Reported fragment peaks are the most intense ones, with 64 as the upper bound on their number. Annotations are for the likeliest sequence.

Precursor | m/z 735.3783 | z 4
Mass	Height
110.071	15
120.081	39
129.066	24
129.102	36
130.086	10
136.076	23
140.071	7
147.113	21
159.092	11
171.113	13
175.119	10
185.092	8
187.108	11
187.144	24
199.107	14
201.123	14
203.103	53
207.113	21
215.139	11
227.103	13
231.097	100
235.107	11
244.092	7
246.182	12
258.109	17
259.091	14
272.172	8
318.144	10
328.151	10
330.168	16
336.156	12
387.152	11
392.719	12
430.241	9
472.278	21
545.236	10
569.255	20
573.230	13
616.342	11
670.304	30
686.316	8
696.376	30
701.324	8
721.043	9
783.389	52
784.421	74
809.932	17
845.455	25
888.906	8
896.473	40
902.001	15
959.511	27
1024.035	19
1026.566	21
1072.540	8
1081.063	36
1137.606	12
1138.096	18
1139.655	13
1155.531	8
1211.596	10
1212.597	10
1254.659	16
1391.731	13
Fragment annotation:
* 110.071 = imm(H)
* 120.081 = imm(F)
* 171.113 = IG internal
* 175.119 = y1
* 187.108 = VS internal
* 187.144 = TL-28 internal
* 203.103 = a2
* 207.113 = y4-17^2
* 215.139 = TL internal
* 231.097 = b2
* 235.107 = SF internal
* 244.092 = NE internal
* 272.172 = y2
* 318.144 = SFT-18 internal
* 330.168 = b3
* 336.156 = SFT internal
* 392.719 = y8^2
* 430.241 = y4
* 616.342 = y6
* 696.376 = y14^2
* 721.043 = y21^3
* 784.421 = y8
* 809.932 = y16^2
* 845.455 = y17^2
* 902.001 = y18^2
* 959.511 = y19^2
* 1024.035 = y20^2
* 1026.566 = y11
* 1072.540 = y21-17^2
* 1081.063 = y21^2
* 1137.606 = y22^2
* 1139.655 = y12
* 1254.659 = y13
* 1391.731 = y14
Proposed peptides: {"TEVSFTLNEDLANIHDIGGKPASVSAPR": 0.99}
PTMs: none | Chemical formula: C127H204N36O44 | Share of listed intensity explained: 59% | Backbone bonds with an ion: 18 of 27 | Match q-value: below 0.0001 | Protein: General transcription factor IIF subunit 2 (GTF2F2, P13984) | Taxon: Homo sapiens

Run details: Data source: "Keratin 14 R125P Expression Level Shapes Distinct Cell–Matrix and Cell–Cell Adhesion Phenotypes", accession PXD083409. Biological source: Homo sapiens. Cells grown 72 h, crosslinked with DTBP, lysed in RIPA, cell bodies washed off, adhesion complexes scraped, acetone-precipitated, in-gel trypsin digested; nanoLC-MS/MS (UltiMate 3000, Q Exactive HF, 60 min gradient), Mascot/Scaffold spectral counting. Enzymatic digestion was performed using trypsin. Instrument used: Q Exactive HF.